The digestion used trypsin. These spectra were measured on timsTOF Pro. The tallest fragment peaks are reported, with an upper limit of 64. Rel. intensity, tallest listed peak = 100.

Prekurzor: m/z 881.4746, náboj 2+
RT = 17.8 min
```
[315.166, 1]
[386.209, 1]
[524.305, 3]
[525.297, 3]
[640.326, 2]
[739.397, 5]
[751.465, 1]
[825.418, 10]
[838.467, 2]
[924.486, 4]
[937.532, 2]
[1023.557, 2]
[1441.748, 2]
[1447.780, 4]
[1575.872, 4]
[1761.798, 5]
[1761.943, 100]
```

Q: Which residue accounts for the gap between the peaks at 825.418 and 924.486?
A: The peaks are 99.068 apart, matching valine (V) with residue mass 99.068.

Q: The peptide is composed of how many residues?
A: 16 residues.

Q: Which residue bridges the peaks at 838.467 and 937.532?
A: With a residue mass of 99.068, valine (V) matches the gap of 99.065.

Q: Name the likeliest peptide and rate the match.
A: ADKPLDVVVPNLDNPR
Reliability: firm, 99%

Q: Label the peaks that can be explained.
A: 315.166 (b3), 386.209 (y3), 524.305 (internal-PLDVV), 525.297 (b5), 640.326 (b6), 739.397 (b7), 825.418 (y7), 838.467 (b8), 924.486 (y8), 937.532 (b9), 1023.557 (y9), 1447.780 (y13), 1575.872 (y14), 1761.943 (parent)